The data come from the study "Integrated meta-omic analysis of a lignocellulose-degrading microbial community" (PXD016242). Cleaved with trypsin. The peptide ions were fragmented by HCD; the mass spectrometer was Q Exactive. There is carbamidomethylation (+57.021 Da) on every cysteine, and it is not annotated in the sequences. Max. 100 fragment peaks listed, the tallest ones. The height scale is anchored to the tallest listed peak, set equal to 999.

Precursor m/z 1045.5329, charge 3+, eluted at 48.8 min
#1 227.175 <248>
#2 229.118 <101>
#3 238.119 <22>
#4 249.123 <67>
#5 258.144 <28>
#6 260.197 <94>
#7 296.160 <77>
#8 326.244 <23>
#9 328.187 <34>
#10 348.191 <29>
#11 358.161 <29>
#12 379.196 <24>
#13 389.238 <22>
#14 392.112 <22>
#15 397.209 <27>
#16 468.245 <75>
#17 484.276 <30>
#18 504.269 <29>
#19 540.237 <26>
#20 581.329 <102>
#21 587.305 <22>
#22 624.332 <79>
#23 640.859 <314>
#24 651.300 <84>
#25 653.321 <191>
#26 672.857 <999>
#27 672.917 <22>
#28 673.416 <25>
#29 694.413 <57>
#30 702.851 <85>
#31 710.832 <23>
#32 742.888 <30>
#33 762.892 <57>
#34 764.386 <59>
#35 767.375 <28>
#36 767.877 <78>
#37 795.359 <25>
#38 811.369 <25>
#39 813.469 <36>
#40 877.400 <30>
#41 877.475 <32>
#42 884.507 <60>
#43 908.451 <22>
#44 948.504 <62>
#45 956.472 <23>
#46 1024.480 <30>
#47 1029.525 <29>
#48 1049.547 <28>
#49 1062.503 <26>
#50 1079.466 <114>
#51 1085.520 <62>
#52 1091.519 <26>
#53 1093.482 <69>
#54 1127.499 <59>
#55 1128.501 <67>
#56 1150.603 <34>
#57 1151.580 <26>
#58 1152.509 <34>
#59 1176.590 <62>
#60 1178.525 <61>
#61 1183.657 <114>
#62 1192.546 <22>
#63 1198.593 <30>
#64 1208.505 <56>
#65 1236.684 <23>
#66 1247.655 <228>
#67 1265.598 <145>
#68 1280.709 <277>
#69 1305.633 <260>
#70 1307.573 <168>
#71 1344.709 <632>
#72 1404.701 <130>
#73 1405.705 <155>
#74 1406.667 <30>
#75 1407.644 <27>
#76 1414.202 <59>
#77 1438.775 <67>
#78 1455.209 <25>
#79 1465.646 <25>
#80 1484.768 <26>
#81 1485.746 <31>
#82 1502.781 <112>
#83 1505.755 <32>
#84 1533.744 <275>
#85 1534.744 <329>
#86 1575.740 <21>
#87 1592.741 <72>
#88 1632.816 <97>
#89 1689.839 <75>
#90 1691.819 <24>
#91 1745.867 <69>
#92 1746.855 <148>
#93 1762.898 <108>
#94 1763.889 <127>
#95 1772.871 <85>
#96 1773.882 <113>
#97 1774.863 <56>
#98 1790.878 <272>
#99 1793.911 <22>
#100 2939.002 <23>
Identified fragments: y2 (260.20), y3 (389.24), y4 (504.27), y5 (651.30), y6 (764.39), y7 (877.48), y8 (948.50), y9 (1049.55), y10 (1150.60), y11 (1247.66), y11++ (624.33), y12 (1344.71), y12++ (672.86), y14 (1502.78), b2 (227.18), b3 (326.24), b9 (1029.53), b10 (1176.59), b11 (1305.63), b11++ (653.32), b12 (1404.70), b12++ (702.85), b13 (1533.74), b13++ (767.38), b14 (1632.82), b15 (1689.84), b16 (1790.88), y5-CH4SO (587.31), y7-CH4SO (813.47), y8-CH4SO (884.51), y11-CH4SO (1183.66), y12-CH4SO (1280.71), y12-CH4SO++ (640.86), y14-CH4SO (1438.78), y14-H2O (1484.77), y14-NH3 (1485.75), y14-H2O++ (742.89), b16-H2O (1772.87), a13 (1505.76), a16 (1762.90), int EV (229.12), int VGT (258.14), int TPP (296.16), int IVD (328.19), int EVE (358.16), int M(+15.99)DE (392.11), int TPPT (397.21), int PPTTA (468.25), int PTTAL (484.28), int PPTTAL (581.33), b12 isotope (1405.71), b13 isotope (1534.74), a16 isotope (1763.89), b16-H2O isotope (1773.88)
Best match: IIVDTDTRDFEVEVGTPPTTALIM(+15.99)DELK
Estimated confidence: 99%
Bond coverage: 20 of 27
Protein match: Large ribosomal subunit protein uL11 (rpl11, O27715)
Protein's organism: Methanothermobacter thermautotrophicus
Observed mass: 3133.577 Da